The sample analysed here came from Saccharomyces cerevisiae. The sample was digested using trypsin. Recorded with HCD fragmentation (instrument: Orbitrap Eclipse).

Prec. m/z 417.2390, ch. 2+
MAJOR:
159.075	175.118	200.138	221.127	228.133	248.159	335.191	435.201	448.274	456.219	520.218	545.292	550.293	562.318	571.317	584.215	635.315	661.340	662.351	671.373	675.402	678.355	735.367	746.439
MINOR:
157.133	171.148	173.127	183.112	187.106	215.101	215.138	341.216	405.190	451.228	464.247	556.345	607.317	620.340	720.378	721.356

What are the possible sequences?
1) SALNLSTK (99%)

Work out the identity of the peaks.
248.159 (y2); 335.191 (y3); 448.274 (y4); 562.318 (y5); 675.402 (y6); 746.439 (y7); 159.075 (b2); 545.292 (y5-NH3); 200.138 (internal LN-CO); 228.133 (internal LN); 341.216 (internal LNL)

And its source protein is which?
Oxysterol-binding protein homolog 4 (KES1, P35844), residues 389 to 396.

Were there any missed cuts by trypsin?
The peptide contains none.

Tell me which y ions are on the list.
y2, y3, y4, y5, y6 and y7.

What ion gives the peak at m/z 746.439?
m/z 746.439 = y7; the last 7 residues (ALNLSTK), charge 1+.